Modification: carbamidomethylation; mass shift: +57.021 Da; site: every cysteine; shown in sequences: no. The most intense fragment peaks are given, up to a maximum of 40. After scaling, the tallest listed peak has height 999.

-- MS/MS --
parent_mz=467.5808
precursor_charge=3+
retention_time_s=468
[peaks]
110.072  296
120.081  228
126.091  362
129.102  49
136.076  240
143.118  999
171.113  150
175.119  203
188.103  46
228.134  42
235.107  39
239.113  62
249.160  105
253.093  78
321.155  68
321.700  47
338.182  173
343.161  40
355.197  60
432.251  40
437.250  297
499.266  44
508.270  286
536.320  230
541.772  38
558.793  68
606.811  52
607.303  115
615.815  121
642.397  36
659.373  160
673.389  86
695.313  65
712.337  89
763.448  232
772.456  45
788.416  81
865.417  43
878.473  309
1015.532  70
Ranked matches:
1) GLNTHDGK[Acetyl]VVYR, probability 0.99
Mods: acetylation on K8 | Chemical formula: C61H97N19O19 | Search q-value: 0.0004 | Protein: Alanine dehydrogenase (SCO1773, Q9S227) | Measured neutral mass: 1399.721 Da
Peak identities: 110.07 [imm. H]; 126.09 [imm. K(ac)-17]; 136.08 [imm. Y]; 143.12 [a2]; 171.11 [b2]; 175.12 [y1]; 228.13 [int LN]; 239.11 [int TH]; 253.09 [int HD]; 321.16 [y2-17]; 338.18 [y2]; 343.16 [int DGK[Acetyl]]; 437.25 [y3]; 499.27 [y8-18^2]; 508.27 [y8^2]; 536.32 [y4]; 558.79 [y9^2]; 606.81 [y10-18^2]; 607.30 [y10-17^2]; 615.82 [y10^2]; 695.31 [b7]; 763.45 [y6]; 865.42 [b8]; 878.47 [y7]; 1015.53 [y8]

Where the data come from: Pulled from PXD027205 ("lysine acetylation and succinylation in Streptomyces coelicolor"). Material from Streptomyces coelicolor was analysed. Sample conditions: strain: M145; material: mycelium cells; medium: TSB with 50 mM glucose; time: log phase, 2 days. Protease: trypsin. MS/MS on Q Exactive HF-X, fragmentation by HCD.